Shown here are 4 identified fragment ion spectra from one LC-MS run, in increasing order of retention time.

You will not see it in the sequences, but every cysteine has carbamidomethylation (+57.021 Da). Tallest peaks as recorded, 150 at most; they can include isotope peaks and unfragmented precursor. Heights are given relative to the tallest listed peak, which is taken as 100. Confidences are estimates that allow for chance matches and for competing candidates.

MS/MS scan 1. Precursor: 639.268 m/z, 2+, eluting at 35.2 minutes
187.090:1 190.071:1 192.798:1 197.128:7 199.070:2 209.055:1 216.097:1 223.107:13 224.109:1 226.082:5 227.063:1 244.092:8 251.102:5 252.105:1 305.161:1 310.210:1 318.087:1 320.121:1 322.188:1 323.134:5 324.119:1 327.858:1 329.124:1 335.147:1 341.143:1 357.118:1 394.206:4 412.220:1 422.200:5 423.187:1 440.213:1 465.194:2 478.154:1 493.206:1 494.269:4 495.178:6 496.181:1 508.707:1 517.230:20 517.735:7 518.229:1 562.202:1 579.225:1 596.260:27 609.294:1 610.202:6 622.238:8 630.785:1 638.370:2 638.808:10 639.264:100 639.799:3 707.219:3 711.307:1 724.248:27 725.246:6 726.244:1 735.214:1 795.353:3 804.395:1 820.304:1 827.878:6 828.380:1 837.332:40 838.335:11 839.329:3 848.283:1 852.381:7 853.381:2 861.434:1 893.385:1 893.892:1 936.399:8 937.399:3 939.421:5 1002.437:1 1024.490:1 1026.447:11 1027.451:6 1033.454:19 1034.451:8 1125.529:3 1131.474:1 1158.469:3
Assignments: 335.147 (y(2)), 495.178 (y(3)), 610.202 (y(4)), 724.248 (y(5)), 837.332 (y(6)), 936.399 (y(7)), 1033.454 (y(8)), 517.230 (y(8)(2+)), 244.092 (b(2)), 341.143 (b(3)), 440.213 (b(4)), 478.154 (y(3)-NH3), 707.219 (y(5)-NH3), 820.304 (y(6)-NH3), 226.082 (b(2)-H2O), 227.063 (b(2)-NH3), 323.134 (b(3)-H2O), 324.119 (b(3)-NH3), 422.200 (b(4)-H2O), 423.187 (b(4)-NH3), 216.097 (a(2)), 412.220 (a(4)), 197.128 (internal PV), 310.210 (internal PVI), 496.181 (y(3) isotope), 517.735 (y(8)(2+) isotope), 725.246 (y(5) isotope), 726.244 (y(5) 2nd isotope), 838.335 (y(6) isotope), 937.399 (y(7) isotope), 1034.451 (y(8) isotope)
Hits:
1. ENPVINDCCR at M+1 (90%)

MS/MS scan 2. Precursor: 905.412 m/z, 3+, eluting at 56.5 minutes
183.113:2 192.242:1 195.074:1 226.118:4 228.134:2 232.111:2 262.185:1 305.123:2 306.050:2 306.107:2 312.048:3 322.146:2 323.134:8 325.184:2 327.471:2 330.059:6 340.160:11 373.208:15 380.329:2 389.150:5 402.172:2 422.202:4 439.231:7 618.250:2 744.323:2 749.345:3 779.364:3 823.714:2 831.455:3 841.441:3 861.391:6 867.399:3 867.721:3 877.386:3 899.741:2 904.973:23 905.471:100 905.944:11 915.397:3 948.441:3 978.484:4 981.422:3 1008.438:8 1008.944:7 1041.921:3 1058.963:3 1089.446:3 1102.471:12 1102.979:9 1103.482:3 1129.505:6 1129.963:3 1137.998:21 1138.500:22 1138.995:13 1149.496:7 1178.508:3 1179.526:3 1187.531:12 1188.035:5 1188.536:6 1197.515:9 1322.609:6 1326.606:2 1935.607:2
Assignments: 749.345 (y(6)), 877.386 (y(7)), 948.441 (y(8)), 1149.496 (y(10)), 744.323 (y(13)(2+)), 915.397 (y(16)(2+)), 1008.438 (y(17)(2+)), 1058.963 (y(18)(2+)), 1102.471 (y(19)(2+)), 1137.998 (y(20)(2+)), 1187.531 (y(21)(2+)), 340.160 (b(3)), 439.231 (b(4)), 1178.508 (y(21)-H2O(2+)), 195.074 (b(2)-NH3), 322.146 (b(3)-H2O), 323.134 (b(3)-NH3), 422.202 (b(4)-NH3), 867.399 (b(8)-NH3), 1322.609 (b(12)-H2O), 226.118 (internal PQ), 228.134 (internal QV), 325.184 (internal PQV), 1008.944 (y(17)(2+) isotope), 1102.979 (y(19)(2+) isotope), 1103.482 (y(19)(2+) 2nd isotope), 1138.500 (y(20)(2+) isotope), 1138.995 (y(20)(2+) 2nd isotope), 1188.035 (y(21)(2+) isotope), 1188.536 (y(21)(2+) 2nd isotope)
Hits:
1. NPQVASTWNEVNSHSNAQCVSNNR at M+1 (90%)

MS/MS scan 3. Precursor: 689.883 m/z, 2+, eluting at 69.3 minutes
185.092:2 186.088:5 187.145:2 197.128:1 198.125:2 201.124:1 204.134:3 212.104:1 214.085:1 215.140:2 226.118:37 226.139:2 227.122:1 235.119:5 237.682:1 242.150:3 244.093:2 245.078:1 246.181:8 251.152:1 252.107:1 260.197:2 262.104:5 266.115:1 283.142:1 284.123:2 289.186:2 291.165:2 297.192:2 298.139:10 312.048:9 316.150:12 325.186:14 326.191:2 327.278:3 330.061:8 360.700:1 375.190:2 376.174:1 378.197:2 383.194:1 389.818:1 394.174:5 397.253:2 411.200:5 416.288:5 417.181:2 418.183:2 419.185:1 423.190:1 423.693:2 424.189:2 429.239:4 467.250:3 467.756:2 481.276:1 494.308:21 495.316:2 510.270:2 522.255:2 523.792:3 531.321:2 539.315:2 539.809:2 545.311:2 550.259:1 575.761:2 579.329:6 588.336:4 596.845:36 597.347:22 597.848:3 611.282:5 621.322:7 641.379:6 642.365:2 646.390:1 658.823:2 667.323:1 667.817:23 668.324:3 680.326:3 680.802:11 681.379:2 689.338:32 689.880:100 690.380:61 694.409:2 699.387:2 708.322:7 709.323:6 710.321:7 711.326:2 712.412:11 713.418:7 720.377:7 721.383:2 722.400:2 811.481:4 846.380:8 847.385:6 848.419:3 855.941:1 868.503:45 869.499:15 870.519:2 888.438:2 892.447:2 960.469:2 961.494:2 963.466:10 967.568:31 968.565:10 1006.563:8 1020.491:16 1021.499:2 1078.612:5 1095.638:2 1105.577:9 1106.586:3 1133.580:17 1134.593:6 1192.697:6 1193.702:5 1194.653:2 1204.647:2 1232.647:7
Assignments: 260.197 (y(2)), 397.253 (y(3)), 494.308 (y(4)), 641.379 (y(5)), 712.412 (y(6)), 811.481 (y(7)), 868.503 (y(8)), 967.568 (y(9)), 1095.638 (y(10)), 1192.697 (y(11)), 596.845 (y(11)(2+)), 186.088 (b(2)), 283.142 (b(3)), 411.200 (b(4)), 510.270 (b(5)), 1078.612 (y(10)-NH3), 539.809 (y(10)-NH3(2+)), 588.336 (y(11)-NH3(2+)), 266.115 (b(3)-NH3), 394.174 (b(4)-NH3), 550.259 (b(6)-NH3), 720.377 (b(8)-NH3), 325.186 (internal PQV), 481.276 (internal PQVGV), 326.191 (internal PQV isotope), 495.316 (y(4) isotope), 597.347 (y(11)(2+) isotope), 597.848 (y(11)(2+) 2nd isotope), 713.418 (y(6) isotope), 721.383 (b(8)-NH3 isotope), 869.499 (y(8) isotope), 968.565 (y(9) isotope), 1193.702 (y(11) isotope)
Hits:
1. ANPQVGVAFPHIK at M+1 (90%)

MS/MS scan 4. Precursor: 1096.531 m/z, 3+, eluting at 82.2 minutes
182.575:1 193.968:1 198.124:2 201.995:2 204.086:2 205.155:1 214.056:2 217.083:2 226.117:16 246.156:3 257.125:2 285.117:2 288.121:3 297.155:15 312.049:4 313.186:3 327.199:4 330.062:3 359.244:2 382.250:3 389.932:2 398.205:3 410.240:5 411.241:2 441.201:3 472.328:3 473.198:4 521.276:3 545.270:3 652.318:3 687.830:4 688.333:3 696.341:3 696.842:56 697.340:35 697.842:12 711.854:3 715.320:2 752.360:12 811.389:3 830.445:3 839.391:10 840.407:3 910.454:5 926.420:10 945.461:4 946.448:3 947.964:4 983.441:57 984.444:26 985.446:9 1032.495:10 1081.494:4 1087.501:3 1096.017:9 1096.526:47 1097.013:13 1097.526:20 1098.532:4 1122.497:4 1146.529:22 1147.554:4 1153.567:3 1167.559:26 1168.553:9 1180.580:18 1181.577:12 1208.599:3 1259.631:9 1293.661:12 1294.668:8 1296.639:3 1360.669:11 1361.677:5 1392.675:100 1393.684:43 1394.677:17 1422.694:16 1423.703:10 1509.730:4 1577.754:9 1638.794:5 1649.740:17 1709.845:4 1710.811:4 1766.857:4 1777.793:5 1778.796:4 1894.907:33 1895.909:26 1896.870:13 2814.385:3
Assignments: 752.360 (y(7)), 839.391 (y(8)), 926.420 (y(9)), 983.441 (y(10)), 1167.559 (y(12)), 1392.675 (y(14)), 696.842 (y(14)(2+)), 1577.754 (y(16)), 545.270 (b(5)), 910.454 (b(8)), 1081.494 (b(10)), 1180.580 (b(11)), 1293.661 (b(12)), 1422.694 (b(13)), 711.854 (b(13)(2+)), 1509.730 (b(14)), 1638.794 (b(15)), 1709.845 (b(16)), 1766.857 (b(17)), 1894.907 (b(18)), 947.964 (b(18)(2+)), 1296.639 (b(26)(2+)), 687.830 (y(14)-H2O(2+)), 811.389 (b(15)-NH3(2+)), 1087.501 (b(21)-NH3(2+)), 198.124 (internal QP-CO), 217.083 (internal ES), 226.117 (internal QP), 257.125 (internal AGQ), 288.121 (internal SEA), 297.155 (internal PQA), 313.186 (internal QAL), 410.240 (internal PQAL), 411.241 (internal PQAL isotope), 688.333 (y(14)-H2O(2+) isotope), 697.340 (y(14)(2+) isotope), 697.842 (y(14)(2+) 2nd isotope), 984.444 (y(10) isotope), 985.446 (y(10) 2nd isotope), 1168.553 (y(12) isotope), 1181.577 (b(11) isotope), 1294.668 (b(12) isotope), 1393.684 (y(14) isotope), 1394.677 (y(14) 2nd isotope), 1423.703 (b(13) isotope), 1895.909 (b(18) isotope)
Hits:
1. VMSNLVEHNGVLESEAGQPQALGSSGTCSSLK at M+1 (90%)

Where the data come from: Taxonomy: Homo sapiens. The sample: material: cell lysate tryptic digest; method: 1D RP UHPLC-MS/MS, 180 min gradient. Enzyme: trypsin. Ion dissociation was performed by HCD.